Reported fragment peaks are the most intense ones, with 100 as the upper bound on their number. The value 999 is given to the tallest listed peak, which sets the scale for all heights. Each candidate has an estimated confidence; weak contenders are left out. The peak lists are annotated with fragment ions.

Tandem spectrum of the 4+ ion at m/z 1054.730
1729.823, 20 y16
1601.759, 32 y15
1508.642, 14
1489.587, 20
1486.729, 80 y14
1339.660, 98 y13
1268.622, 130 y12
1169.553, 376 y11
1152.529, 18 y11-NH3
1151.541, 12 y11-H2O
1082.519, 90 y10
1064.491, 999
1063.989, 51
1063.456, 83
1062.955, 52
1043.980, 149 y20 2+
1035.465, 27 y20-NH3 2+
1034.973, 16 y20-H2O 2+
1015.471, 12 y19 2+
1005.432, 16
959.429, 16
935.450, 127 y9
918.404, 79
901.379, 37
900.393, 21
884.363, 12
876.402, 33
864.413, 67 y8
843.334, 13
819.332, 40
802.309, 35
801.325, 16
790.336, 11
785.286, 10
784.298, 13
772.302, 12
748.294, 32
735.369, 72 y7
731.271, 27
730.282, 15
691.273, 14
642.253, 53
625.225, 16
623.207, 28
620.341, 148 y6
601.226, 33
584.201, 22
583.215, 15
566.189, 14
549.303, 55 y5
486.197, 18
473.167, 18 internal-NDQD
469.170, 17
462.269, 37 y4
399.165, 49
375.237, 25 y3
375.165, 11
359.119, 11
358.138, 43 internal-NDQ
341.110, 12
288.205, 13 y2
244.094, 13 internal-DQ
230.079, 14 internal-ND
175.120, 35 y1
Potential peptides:
1. AEDDPLQAKAYEADAQEQRGANDQDFAVSFAEDASSSLR - 90%
Modifications: none
Elemental formula: C176H267N51O70
Explained intensity: 47%
Protein's organism: Homo sapiens
Neutral mass: 4214.891 Da

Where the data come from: Origin (species): Homo sapiens. Fragmentation by HCD.